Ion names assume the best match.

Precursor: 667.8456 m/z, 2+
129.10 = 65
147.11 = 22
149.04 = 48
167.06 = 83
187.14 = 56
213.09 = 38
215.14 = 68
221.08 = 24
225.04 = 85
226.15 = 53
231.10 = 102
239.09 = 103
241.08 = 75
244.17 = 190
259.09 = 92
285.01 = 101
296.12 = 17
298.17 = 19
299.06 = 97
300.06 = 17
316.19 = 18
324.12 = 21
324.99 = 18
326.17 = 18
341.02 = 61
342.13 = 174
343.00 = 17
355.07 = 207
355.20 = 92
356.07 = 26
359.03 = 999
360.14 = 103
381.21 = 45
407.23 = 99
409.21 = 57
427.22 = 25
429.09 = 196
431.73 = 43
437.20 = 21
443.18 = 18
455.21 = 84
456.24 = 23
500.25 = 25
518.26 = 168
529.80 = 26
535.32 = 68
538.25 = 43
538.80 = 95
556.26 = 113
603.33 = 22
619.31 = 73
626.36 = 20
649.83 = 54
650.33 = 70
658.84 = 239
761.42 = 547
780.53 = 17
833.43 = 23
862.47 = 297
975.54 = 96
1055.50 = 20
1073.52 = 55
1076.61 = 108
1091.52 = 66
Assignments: 147.11: y1 +K; 244.17: y2 +P; 407.23: y3 +Y; 535.32: y4 +K; 761.42: y6 +PE; 381.21: y6++; 862.47: y7 +T; 431.73: y7++; 975.54: y8 +L; 1076.61: y9 +T; 538.80: y9++; 603.33: y10++ +E; 259.09: b2 +EE; 360.14: b3 +T; 1091.52: b9; 129.10: y1-H2O; 226.15: y2-H2O; 529.80: y9-H2O++; 241.08: b2-H2O; 342.13: b3-H2O; 455.21: b4-H2O; 556.26: b5-H2O; 1073.52: b9-H2O; 231.10: a2; 658.84: precursor-H2O++; 187.14: internal TL-CO; 215.14: internal TL; 298.17: internal TLT-H2O; 316.19: internal TLT; 355.20: internal PEK; 456.24: internal TPEK; 518.26: internal PEKY
Putative peptide: EETLTPEKYPK
Confidence: near certain
PTMs: none
Monoisotopic mass: 1333.6765 Da
Precursor error: +0.1 ppm
Explained intensity: 56%
Bond coverage: 9 of 10
Protein match: Chloride intracellular channel protein 5 (CLIC5, Q9NZA1)
Residues: 252-262
Precursor neutral mass: 1333.677 Da
Residues whose order the peaks leave open: P6-E7

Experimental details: Organism: Homo sapiens. Note that fragmentation was by HCD.